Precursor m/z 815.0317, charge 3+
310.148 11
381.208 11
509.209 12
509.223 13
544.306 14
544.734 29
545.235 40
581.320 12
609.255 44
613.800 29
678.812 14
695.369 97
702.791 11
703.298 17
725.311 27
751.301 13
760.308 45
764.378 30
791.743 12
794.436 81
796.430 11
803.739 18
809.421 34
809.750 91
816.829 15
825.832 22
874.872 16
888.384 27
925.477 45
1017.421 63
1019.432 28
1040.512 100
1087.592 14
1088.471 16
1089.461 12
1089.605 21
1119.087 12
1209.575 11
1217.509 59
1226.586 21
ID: GSEHLNSYEAEWDMVNTVSFK, probability 99%
PTMs: none
Elemental formula: C107H155N27O37S
Precursor error: -2.7 ppm
Explained intensity: 61%
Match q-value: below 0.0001
From protein: TBC1 domain family member 15 (TBC1D15, Q8TC07)
Measured neutral mass: 2442.073 Da
Order taken from the database: G1-S7, T17-V18, S19-K21
Labelled peaks:
310.148 11 ?
381.208 11 y3
509.209 12 ?
509.223 13 b9^2
544.306 14 ?
544.734 29 b10^2
545.235 40 ?
581.320 12 y5
609.255 44 b11^2
613.800 29 y10^2
678.812 14 ?
695.369 97 y6
702.791 11 ?
703.298 17 ?
725.311 27 b7
751.301 13 b13-NH3^2
760.308 45 ?
764.378 30 ?
791.743 12 ?
794.436 81 y7
796.430 11 ?
803.739 18 ?
809.421 34 ?
809.750 91 ?
816.829 15 b14-NH3^2
825.832 22 ?
874.872 16 b15^2
888.384 27 b8
925.477 45 y8
1017.421 63 b9
1019.432 28 ?
1040.512 100 y9
1087.592 14 ?
1088.471 16 b10
1089.461 12 ?
1089.605 21 ?
1119.087 12 ?
1209.575 11 y10-NH3
1217.509 59 b11
1226.586 21 y10

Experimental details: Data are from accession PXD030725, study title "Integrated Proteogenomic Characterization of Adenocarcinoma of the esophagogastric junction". This one is from Homo sapiens. Conditions of this sample: material: esophagogastric junction tissue. Digestion protease: trypsin. Instrument of acquisition: autoflex.